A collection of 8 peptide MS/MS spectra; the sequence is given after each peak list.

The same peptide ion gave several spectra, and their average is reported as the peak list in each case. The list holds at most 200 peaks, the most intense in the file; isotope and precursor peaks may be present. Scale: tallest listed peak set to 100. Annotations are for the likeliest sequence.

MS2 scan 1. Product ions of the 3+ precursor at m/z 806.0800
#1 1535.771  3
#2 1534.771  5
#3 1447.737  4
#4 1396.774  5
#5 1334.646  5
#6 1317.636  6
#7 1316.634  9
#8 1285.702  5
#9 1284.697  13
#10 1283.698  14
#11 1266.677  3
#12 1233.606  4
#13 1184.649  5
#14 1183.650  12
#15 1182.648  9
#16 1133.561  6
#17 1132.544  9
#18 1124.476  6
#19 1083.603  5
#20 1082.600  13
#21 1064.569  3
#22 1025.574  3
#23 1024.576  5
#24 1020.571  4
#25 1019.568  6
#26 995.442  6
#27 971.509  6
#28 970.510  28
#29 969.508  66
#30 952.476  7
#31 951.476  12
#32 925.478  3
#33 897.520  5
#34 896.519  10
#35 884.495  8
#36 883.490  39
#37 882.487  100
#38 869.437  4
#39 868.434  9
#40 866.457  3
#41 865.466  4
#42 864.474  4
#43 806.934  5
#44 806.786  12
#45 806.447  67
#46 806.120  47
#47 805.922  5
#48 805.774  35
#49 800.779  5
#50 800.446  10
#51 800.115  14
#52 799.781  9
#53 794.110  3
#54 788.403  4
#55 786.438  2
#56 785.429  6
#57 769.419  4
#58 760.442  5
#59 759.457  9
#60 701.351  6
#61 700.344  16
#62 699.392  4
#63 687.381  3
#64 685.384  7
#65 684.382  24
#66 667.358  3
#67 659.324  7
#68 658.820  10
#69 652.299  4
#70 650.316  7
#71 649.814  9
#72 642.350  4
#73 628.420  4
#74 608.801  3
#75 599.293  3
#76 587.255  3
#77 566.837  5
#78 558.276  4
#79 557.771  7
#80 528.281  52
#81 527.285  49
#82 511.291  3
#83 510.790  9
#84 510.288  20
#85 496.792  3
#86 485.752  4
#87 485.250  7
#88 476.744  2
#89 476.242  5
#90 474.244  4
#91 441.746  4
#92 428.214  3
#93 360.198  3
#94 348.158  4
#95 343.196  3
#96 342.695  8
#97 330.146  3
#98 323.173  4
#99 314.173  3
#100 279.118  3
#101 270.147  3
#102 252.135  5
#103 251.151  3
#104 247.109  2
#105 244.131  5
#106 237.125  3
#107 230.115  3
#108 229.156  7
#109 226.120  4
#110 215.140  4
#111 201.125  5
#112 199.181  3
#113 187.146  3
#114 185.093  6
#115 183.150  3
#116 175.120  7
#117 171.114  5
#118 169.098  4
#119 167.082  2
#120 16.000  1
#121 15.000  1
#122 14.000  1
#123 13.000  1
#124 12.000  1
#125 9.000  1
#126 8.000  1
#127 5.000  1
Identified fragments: 175.120 (y1), 360.198 (y3), 474.244 (y4), 684.382 (y6), 342.695 (y6^2+), 785.429 (y7), 882.487 (y8), 441.746 (y8^2+), 1082.600 (y10), 1183.650 (y11), 587.255 (b4), 700.344 (b5), 868.434 (b7), 485.250 (b8^2+), 1132.544 (b9), 1233.606 (b10), 1334.646 (b11), 1447.737 (b12), 1534.771 (b13), 667.358 (y6-17), 864.474 (y8-18), 865.466 (y8-17), 1266.677 (y12-18), 951.476 (b8-18), 476.242 (b8-18^2+), 557.771 (b9-18^2+), 1316.634 (b11-18), 658.820 (b11-18^2+), 167.082 (int SP-18), 169.098 (int PA), 185.093 (int SP), 187.146 (int TL-28), 201.125 (int LS), 215.140 (int TL), 252.135 (int PAT-18), 270.147 (int PAT), 343.196 (y6^2+ M+1), 476.744 (b8-18^2+ M+1), 485.752 (b8^2+ M+1), 558.276 (b9-18^2+ M+1), 659.324 (b11-18^2+ M+1), 685.384 (y6 M+1), 701.351 (b5 M+1), 786.438 (y7 M+1), 866.457 (y8-17 M+1), 869.437 (b7 M+1), 883.490 (y8 M+1), 884.495 (y8 M+2), 952.476 (b8-18 M+1), 1083.603 (y10 M+1), 1133.561 (b9 M+1), 1184.649 (y11 M+1), 1317.636 (b11-18 M+1), 1535.771 (b13 M+1)
Match: WRDELPATYTTLSPTPLNNAR (99%)

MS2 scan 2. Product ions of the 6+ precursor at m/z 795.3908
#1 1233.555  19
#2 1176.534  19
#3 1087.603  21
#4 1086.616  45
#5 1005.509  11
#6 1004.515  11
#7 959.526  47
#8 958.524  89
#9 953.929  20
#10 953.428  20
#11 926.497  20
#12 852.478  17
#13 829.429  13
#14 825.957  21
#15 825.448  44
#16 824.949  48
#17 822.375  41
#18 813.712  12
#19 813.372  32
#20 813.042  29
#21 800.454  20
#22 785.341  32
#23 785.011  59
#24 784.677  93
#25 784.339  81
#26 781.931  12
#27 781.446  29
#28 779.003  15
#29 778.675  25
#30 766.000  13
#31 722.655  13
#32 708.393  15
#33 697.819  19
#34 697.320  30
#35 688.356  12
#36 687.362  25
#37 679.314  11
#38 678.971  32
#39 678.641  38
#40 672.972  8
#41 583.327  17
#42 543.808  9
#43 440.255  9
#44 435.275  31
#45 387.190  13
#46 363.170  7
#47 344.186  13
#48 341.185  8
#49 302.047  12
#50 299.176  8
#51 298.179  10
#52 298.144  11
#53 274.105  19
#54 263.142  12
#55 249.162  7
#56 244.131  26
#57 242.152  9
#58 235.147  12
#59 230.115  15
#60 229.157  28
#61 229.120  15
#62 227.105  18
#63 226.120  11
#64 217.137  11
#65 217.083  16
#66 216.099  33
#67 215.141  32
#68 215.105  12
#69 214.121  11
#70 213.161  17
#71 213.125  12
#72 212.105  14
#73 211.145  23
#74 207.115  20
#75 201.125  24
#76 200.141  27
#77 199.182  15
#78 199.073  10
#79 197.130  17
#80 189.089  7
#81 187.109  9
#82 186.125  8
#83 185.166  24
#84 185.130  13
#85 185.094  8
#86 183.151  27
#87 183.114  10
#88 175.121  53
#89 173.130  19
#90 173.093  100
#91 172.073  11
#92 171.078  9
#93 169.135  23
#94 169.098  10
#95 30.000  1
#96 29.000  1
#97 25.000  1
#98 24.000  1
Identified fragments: 175.121 (y1), 435.275 (y3), 687.362 (y5), 344.186 (y5^2+), 800.454 (y6), 958.524 (y8), 1086.616 (y9), 543.808 (y9^2+), 781.446 (y13^2+), 824.949 (y14^2+), 263.142 (b2), 697.320 (b11^2+), 953.428 (b15^2+), 678.641 (b16^3+), 784.339 (b19^3+), 201.125 (b3-18^2+), 235.147 (a2), 363.170 (int FTN), 678.971 (b16^3+ M+1), 679.314 (b16^3+ M+2), 688.356 (y5 M+1), 697.819 (b11^2+ M+1), 784.677 (b19^3+ M+1), 785.011 (b19^3+ M+2), 785.341 (b19^3+ M+3), 825.448 (y14^2+ M+1), 825.957 (y14^2+ M+2), 953.929 (b15^2+ M+1), 959.526 (y8 M+1), 1087.603 (y9 M+1)
Match: VYRNDYDQTHTPMFHQMEGLIVDTNISFTNLKGTLHDFLR (90%)

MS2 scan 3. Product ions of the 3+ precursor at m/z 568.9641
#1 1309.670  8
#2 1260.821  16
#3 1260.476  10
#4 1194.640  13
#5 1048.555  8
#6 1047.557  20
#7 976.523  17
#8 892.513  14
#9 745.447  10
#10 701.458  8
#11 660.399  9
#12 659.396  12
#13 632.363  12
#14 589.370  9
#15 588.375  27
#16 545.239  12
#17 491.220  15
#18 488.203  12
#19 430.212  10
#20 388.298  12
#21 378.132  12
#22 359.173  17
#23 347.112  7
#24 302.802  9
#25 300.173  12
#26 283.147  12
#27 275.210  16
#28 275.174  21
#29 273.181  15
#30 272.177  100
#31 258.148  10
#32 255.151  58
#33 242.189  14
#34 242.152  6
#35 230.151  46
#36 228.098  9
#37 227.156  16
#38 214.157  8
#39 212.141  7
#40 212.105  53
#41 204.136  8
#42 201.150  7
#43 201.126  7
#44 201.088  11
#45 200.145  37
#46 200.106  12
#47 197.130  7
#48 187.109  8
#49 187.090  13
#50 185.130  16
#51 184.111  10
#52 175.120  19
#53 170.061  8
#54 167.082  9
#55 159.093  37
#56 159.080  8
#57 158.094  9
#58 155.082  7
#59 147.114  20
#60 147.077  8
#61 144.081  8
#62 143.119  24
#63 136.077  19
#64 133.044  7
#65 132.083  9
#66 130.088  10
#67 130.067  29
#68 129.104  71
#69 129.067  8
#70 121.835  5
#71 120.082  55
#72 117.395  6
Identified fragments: 147.114 (y1), 275.210 (y2), 388.298 (y3), 588.375 (y5), 701.458 (y6), 976.523 (y8), 1047.557 (y9), 1194.640 (y10), 300.173 (b2), 129.104 (y1-18), 130.088 (y1-17), 272.177 (a2), 359.173 (int PNF), 430.212 (int PNFA), 545.239 (int PNFAD), 120.082 (imm(F)), 133.044 (imm(C(cam))), 159.093 (imm(W)), 273.181 (a2 M+1), 589.370 (y5 M+1), 1048.555 (y9 M+1)
Match: WLPNFADC(+57.02)IAELKK (99%)

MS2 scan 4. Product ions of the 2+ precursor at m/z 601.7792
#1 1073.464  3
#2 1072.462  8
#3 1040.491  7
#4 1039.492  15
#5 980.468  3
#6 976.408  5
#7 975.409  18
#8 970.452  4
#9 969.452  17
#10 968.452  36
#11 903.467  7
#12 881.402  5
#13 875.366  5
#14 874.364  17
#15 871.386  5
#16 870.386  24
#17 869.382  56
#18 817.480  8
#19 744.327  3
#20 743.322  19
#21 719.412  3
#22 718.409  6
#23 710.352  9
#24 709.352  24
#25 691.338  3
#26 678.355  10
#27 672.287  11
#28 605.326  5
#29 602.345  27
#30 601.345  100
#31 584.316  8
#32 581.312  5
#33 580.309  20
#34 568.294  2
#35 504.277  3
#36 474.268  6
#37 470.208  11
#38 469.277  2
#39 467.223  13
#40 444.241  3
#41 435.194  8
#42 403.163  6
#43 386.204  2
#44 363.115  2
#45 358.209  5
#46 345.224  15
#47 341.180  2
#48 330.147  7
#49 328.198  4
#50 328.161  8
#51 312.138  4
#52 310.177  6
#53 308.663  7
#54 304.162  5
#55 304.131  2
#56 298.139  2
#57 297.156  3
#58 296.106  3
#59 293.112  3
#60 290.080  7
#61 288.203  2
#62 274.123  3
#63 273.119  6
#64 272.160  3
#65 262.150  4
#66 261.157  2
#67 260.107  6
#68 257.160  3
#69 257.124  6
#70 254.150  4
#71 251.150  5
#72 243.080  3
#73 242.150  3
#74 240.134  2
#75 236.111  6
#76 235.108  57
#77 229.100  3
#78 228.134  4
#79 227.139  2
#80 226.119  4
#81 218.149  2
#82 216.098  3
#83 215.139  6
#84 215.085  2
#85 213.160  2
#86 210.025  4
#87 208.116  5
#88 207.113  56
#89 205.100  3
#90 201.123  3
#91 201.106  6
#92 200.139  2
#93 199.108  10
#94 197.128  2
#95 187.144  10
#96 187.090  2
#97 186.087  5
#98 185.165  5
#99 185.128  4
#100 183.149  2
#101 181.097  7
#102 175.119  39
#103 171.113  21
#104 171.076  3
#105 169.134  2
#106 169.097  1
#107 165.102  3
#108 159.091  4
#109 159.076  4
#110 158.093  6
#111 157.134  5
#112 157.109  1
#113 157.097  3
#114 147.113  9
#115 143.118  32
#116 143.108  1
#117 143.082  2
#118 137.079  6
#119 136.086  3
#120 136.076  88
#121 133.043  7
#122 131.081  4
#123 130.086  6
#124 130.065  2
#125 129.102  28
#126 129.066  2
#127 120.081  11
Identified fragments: 175.119 (y1), 304.162 (y2), 467.223 (y3), 580.309 (y4), 709.352 (y5), 869.382 (y6), 435.194 (y6^2+), 968.452 (y7), 1039.492 (y8), 235.108 (b2), 157.109 (y1-18), 158.093 (y1-17), 691.338 (y5-18), 207.113 (a2), 143.118 (int AV-28), 171.113 (int AV), 260.107 (int VC(+57.02)), 290.080 (int C(+57.02)E), 293.112 (int YE), 403.163 (int C(+57.02)EL), 133.043 (imm(C(cam))), 136.076 (imm(Y)), 137.079 (imm(Y) M+1), 208.116 (a2 M+1), 236.111 (b2 M+1), 581.312 (y4 M+1), 710.352 (y5 M+1), 870.386 (y6 M+1), 871.386 (y6 M+2), 969.452 (y7 M+1), 970.452 (y7 M+2), 1040.491 (y8 M+1)
Match: YAVC(+57.02)ELYER (99%)

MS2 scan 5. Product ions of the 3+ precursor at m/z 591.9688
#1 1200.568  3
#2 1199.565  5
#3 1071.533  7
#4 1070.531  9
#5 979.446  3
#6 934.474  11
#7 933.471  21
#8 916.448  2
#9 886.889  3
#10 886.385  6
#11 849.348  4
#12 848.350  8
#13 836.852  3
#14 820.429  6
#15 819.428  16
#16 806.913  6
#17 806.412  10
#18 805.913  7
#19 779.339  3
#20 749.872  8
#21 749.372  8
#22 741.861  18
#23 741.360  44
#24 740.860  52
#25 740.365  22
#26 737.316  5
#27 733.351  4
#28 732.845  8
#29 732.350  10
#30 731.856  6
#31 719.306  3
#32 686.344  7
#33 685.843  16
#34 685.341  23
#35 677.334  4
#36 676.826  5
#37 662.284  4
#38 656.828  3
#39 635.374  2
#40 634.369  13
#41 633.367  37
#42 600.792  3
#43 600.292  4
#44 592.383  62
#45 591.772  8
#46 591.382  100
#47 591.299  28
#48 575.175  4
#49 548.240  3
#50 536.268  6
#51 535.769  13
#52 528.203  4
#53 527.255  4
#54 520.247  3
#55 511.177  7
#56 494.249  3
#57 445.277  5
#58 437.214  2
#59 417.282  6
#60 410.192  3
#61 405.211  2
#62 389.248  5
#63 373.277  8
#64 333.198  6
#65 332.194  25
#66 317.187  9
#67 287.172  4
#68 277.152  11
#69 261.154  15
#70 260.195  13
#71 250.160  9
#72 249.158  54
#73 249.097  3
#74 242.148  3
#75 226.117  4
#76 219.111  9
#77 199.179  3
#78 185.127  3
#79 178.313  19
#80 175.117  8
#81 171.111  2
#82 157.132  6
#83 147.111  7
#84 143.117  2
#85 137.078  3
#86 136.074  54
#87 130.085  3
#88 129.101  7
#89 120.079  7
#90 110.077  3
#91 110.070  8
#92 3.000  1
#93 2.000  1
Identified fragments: 175.117 (y1), 389.248 (y3), 633.367 (y5), 317.187 (y5^2+), 819.428 (y7), 933.471 (y8), 1070.531 (y9), 535.769 (y9^2+), 1199.565 (y10), 600.292 (y10^2+), 656.828 (y11^2+), 685.341 (y12^2+), 749.372 (y13^2+), 805.913 (y14^2+), 277.152 (b2), 405.211 (b3), 916.448 (y8-17), 527.255 (y9-17^2+), 676.826 (y12-17^2+), 740.365 (y13-18^2+), 740.860 (y13-17^2+), 249.158 (a2), 143.117 (int GI-28), 171.111 (int GI), 242.148 (int LQ), 437.214 (int GIEH), 110.070 (imm(H)), 120.079 (imm(F)), 136.074 (imm(Y)), 137.078 (imm(Y) M+1), 250.160 (a2 M+1), 536.268 (y9^2+ M+1), 600.792 (y10^2+ M+1), 634.369 (y5 M+1), 635.374 (y5 M+2), 677.334 (y12-17^2+ M+1), 685.843 (y12^2+ M+1), 686.344 (y12^2+ M+2), 741.360 (y13-17^2+ M+1), 741.861 (y13-17^2+ M+2), 749.872 (y13^2+ M+1), 806.412 (y14^2+ M+1), 806.913 (y14^2+ M+2), 820.429 (y7 M+1), 934.474 (y8 M+1), 1071.533 (y9 M+1), 1200.568 (y10 M+1)
Match: YLQGIEHNGEPFTIR (99%)

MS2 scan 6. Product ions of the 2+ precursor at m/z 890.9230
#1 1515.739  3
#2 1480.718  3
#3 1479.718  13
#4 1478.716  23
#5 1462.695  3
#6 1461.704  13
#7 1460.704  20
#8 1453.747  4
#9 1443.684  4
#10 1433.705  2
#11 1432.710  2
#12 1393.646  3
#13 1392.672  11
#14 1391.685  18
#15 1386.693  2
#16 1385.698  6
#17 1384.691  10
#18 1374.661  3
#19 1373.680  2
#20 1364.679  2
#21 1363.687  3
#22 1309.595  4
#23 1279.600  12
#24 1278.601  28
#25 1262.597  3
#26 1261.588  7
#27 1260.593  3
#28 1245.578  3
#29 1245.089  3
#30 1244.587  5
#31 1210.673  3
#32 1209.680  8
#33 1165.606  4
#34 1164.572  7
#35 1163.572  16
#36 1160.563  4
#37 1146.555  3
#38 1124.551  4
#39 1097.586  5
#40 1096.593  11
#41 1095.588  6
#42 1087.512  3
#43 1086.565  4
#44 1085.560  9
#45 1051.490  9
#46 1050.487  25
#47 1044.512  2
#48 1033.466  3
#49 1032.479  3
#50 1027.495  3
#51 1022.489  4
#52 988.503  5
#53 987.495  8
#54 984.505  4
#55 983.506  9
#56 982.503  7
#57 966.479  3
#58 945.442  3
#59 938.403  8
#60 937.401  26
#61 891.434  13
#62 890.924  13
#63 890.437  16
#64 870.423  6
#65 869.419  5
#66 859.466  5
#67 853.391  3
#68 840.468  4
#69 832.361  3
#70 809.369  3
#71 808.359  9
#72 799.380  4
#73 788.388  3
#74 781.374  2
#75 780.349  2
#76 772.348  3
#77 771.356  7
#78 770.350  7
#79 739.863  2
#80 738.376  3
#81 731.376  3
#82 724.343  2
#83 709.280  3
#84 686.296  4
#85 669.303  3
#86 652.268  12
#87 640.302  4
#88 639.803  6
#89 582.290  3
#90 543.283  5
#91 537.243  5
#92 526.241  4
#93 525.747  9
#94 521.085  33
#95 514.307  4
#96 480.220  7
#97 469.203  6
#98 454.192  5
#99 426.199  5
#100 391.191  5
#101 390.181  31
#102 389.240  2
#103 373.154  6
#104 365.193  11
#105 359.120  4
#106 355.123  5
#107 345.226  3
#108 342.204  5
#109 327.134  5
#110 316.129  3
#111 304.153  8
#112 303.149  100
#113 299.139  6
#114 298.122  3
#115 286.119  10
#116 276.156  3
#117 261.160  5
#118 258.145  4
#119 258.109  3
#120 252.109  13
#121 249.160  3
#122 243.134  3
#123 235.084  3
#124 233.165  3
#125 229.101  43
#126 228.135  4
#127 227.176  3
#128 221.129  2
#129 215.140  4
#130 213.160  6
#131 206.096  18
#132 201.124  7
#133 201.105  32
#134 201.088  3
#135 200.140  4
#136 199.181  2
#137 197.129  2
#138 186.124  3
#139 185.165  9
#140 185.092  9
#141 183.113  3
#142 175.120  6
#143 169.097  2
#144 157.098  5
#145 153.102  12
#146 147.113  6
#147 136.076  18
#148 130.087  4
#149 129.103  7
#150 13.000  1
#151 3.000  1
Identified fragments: 147.113 (y1), 276.156 (y2), 389.240 (y3), 738.376 (y6), 853.391 (y7), 966.479 (y8), 1160.563 (y10), 1261.588 (y11), 724.343 (y13^2+), 129.103 (y1-18), 130.087 (y1-17), 258.145 (y2-18), 1244.587 (y11-17), 890.924 (precursor^2+), 136.076 (imm(Y)), 891.434 (precursor^2+ M+1), 1245.578 (y11-17 M+1), 1262.597 (y11 M+1)
Match: YGIDATGHIDYADLEK (90%)

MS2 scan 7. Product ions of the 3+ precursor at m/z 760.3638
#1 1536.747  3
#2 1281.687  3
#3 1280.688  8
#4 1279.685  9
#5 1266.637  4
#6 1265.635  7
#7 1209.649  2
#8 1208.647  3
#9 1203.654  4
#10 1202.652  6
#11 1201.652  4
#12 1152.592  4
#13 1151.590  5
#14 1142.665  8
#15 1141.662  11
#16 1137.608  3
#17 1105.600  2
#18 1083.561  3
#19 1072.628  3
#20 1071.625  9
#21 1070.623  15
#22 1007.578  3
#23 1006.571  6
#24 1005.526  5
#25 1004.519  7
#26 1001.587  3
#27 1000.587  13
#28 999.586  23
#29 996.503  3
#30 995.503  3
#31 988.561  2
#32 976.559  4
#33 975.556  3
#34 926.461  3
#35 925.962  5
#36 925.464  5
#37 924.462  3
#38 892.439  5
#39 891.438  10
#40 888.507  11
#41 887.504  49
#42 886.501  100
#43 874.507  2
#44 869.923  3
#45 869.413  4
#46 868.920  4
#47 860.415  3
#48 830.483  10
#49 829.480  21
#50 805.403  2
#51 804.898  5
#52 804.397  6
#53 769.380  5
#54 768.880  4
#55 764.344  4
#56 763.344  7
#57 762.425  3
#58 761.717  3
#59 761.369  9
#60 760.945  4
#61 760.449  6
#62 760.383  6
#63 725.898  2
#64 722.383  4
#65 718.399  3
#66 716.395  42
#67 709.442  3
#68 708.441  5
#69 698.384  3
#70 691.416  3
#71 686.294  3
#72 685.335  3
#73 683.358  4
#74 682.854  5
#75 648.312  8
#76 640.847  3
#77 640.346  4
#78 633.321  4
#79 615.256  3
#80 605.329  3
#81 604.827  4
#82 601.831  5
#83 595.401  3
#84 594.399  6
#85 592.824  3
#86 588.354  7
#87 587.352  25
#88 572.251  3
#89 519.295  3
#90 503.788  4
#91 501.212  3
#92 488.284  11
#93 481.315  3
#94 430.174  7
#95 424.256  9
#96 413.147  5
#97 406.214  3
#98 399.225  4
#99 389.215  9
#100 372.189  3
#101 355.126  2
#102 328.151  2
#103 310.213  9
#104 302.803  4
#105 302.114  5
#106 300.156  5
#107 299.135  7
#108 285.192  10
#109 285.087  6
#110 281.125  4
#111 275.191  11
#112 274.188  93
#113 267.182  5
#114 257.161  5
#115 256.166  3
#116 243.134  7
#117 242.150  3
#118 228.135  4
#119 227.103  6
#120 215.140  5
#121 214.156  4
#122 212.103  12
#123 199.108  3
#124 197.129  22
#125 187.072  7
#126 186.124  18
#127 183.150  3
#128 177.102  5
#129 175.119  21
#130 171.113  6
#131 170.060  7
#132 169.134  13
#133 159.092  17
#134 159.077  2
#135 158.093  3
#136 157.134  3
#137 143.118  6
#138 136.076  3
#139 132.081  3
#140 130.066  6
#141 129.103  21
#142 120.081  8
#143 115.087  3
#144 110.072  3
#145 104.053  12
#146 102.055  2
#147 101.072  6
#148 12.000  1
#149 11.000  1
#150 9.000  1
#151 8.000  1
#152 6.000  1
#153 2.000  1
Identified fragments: 175.119 (y1), 648.312 (y4), 763.344 (y5), 891.438 (y6), 1004.519 (y7), 1151.590 (y8), 1265.635 (y9), 633.321 (y9^2+), 682.854 (y10^2+), 1536.747 (y12), 768.880 (y12^2+), 804.397 (y13^2+), 868.920 (y14^2+), 925.464 (y15^2+), 302.114 (b2), 430.174 (b3), 158.093 (y1-17), 413.147 (b3-17), 101.072 (imm(Q)), 102.055 (imm(E)), 120.081 (imm(F)), 136.076 (imm(Y)), 159.092 (imm(W)), 683.358 (y10^2+ M+1), 764.344 (y5 M+1), 769.380 (y12^2+ M+1), 804.898 (y13^2+ M+1), 805.403 (y13^2+ M+2), 869.413 (y14^2+ M+1), 869.923 (y14^2+ M+2), 892.439 (y6 M+1), 925.962 (y15^2+ M+1), 926.461 (y15^2+ M+2), 1005.526 (y7 M+1), 1152.592 (y8 M+1), 1266.637 (y9 M+1)
Match: WDQLEAGDVNFIKDFYYR (99%)

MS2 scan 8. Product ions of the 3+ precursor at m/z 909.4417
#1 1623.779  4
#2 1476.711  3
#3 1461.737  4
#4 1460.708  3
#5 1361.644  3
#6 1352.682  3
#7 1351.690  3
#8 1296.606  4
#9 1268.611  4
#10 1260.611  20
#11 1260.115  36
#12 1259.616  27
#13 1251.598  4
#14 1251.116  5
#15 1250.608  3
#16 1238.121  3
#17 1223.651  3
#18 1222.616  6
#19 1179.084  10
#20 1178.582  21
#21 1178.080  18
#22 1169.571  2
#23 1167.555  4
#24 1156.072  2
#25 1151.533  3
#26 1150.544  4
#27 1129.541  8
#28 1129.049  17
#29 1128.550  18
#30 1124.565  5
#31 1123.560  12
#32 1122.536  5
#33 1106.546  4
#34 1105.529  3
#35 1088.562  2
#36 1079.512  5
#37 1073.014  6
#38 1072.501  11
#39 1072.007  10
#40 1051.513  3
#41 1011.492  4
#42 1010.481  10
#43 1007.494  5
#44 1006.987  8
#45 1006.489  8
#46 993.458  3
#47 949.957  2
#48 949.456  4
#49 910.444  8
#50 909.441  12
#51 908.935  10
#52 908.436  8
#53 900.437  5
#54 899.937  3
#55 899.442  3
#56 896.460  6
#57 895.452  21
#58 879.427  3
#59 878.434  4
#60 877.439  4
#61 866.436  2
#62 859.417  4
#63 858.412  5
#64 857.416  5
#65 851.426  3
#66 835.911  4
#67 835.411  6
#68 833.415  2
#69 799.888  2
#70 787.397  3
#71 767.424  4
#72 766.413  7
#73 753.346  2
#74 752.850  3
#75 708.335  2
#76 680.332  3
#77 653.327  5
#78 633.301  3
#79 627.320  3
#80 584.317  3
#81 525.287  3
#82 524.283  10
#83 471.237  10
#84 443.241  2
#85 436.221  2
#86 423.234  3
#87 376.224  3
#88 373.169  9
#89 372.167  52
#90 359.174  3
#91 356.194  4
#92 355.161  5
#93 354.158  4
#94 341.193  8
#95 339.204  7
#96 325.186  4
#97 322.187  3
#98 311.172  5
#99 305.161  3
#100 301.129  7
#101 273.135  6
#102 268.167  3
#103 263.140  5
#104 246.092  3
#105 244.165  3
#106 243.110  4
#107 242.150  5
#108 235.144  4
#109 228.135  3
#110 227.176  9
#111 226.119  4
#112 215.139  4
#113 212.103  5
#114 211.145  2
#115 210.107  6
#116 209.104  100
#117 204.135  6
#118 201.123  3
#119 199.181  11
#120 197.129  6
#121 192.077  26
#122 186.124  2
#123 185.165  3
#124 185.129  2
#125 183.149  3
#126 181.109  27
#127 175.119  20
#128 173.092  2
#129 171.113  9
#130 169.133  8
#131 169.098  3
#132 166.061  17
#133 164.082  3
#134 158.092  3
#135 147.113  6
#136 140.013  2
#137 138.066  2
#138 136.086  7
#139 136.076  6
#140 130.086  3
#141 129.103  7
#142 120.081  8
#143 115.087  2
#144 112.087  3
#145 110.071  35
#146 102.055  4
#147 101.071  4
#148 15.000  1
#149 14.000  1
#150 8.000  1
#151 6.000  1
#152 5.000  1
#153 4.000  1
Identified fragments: 175.119 (y1), 322.187 (y2), 423.234 (y3), 524.283 (y4), 653.327 (y5), 766.413 (y6), 895.452 (y7), 1010.481 (y8), 1123.560 (y9), 1222.616 (y10), 799.888 (y13^2+), 835.411 (y14^2+), 949.456 (y16^2+), 1006.489 (y17^2+), 1072.007 (y18^2+), 1178.080 (y20^2+), 1259.616 (y21^2+), 209.104 (b2), 372.167 (b3), 471.237 (b4), 584.317 (b5), 1128.550 (b10), 752.850 (b13^2+), 158.092 (y1-17), 305.161 (y2-17), 877.439 (y7-18), 993.458 (y8-17), 1106.546 (y9-17), 1169.571 (y20-17^2+), 1250.608 (y21-18^2+), 354.158 (b3-18), 181.109 (a2), 443.241 (a4), 909.441 (precursor^3+), 169.098 (int AP), 226.119 (int PQ), 235.144 (int YV-28), 246.092 (int MN), 263.140 (int YV), 273.135 (int HY-28), 301.129 (int HY), 359.174 (int LMN), 376.224 (int YVL), 101.071 (imm(Q)), 102.055 (imm(E)), 110.071 (imm(H)), 112.087 (imm(R-17)), 120.081 (imm(F)), 136.076 (imm(Y)), 210.107 (b2 M+1), 373.169 (b3 M+1), 525.287 (y4 M+1), 753.346 (b13^2+ M+1), 767.424 (y6 M+1), 835.911 (y14^2+ M+1), 878.434 (y7-18 M+1), 879.427 (y7-18 M+2), 896.460 (y7 M+1), 949.957 (y16^2+ M+1), 1006.987 (y17^2+ M+1), 1007.494 (y17^2+ M+2), 1011.492 (y8 M+1), 1072.501 (y18^2+ M+1), 1073.014 (y18^2+ M+2), 1124.565 (y9 M+1), 1129.541 (b10 M+1), 1178.582 (y20^2+ M+1), 1179.084 (y20^2+ M+2), 1251.116 (y21-18^2+ M+1), 1251.598 (y21-18^2+ M+2), 1260.115 (y21^2+ M+1), 1260.611 (y21^2+ M+2)
Match: AHYVLMNVEAPQEVIDELETTFR + a sodium ion in place of a proton (+21.982 Da) (site open) (99%)

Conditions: The specimen is from Escherichia coli. Fragmented by HCD.